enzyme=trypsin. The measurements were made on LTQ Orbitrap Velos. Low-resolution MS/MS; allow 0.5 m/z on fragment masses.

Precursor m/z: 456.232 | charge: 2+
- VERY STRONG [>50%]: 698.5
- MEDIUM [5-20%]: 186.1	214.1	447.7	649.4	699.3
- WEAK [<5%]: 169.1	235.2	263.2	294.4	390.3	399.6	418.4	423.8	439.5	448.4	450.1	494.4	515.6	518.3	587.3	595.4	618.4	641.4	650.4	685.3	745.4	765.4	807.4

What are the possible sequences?
NVGFAEFK, 90%

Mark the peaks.
698.5	y6
699.3	y6 iso1
186.1	a2
214.1	b2
641.4	y5
494.4	y4